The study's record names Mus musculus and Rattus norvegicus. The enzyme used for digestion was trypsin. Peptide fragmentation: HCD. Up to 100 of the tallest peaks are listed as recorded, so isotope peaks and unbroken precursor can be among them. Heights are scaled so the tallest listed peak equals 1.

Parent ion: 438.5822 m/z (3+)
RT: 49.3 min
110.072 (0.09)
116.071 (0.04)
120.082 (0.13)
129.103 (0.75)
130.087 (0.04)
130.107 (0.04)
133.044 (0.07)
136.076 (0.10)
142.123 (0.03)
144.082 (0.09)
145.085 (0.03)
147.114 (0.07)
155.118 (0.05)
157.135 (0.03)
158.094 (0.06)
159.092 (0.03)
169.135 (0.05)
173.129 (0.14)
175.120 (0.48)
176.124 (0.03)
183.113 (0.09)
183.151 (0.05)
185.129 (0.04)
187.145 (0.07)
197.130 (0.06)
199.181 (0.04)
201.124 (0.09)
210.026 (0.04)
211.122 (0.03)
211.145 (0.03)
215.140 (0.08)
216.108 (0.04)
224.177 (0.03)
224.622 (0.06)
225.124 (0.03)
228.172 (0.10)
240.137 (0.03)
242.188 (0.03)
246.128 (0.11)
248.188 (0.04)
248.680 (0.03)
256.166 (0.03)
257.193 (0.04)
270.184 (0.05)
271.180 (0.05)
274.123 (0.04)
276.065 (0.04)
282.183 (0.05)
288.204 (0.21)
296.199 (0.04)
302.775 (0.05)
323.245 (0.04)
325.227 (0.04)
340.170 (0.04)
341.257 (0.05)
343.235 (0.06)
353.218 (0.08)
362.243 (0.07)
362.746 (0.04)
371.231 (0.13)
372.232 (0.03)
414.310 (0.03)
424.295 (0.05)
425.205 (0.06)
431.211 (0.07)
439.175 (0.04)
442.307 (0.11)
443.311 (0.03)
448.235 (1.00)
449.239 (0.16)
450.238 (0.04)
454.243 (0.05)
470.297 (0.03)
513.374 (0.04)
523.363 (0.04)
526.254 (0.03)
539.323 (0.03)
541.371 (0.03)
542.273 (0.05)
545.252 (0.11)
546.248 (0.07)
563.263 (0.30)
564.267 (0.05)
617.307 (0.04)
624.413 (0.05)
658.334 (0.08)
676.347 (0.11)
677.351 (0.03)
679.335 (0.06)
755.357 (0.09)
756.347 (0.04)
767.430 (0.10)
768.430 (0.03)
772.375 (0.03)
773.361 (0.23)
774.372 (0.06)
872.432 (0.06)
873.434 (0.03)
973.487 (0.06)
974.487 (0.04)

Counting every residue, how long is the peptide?
Residue count: 11.

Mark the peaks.
175.120 (y1); 288.204 (y2); 448.235 (y3); 224.622 (y3(2+)); 563.263 (y4); 676.347 (y5); 773.361 (y6); 872.432 (y7); 973.487 (y8); 228.172 (b2); 341.257 (b3); 442.307 (b4); 541.371 (b5); 158.094 (y1-NH3); 271.180 (y2-NH3); 431.211 (y3-NH3); 216.108 (y3-NH3(2+)); 545.252 (y4-H2O); 658.334 (y5-H2O); 755.357 (y6-H2O); 756.347 (y6-NH3); 211.145 (b2-NH3); 323.245 (b3-H2O); 424.295 (b4-H2O); 523.363 (b5-H2O); 414.310 (a4); 173.129 (int TV-CO); 183.113 (int TV-H2O); 187.145 (int LT-CO); 197.130 (int LT-H2O); 201.124 (int TV); 215.140 (int LT); 242.188 (int KL); 246.128 (int C(+57.02)I-CO); 274.123 (int C(+57.02)I); 276.065 (int DC(+57.02)); 325.227 (int KLT-H2O); 343.235 (int KLT); 425.205 (int VN(-17.03)LD); 133.044 (imm C(cam)); 176.124 (y1 13C); 225.124 (y3(2+) 13C); 443.311 (b4 13C); 449.239 (y3 13C); 564.267 (y4 13C); 677.351 (y5 13C); 774.372 (y6 13C); 873.434 (y7 13C); 974.487 (y8 13C)

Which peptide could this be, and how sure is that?
VKLTVN(-17.03)LDC(+57.02)IR [0.90]

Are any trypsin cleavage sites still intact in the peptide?
1: after K2.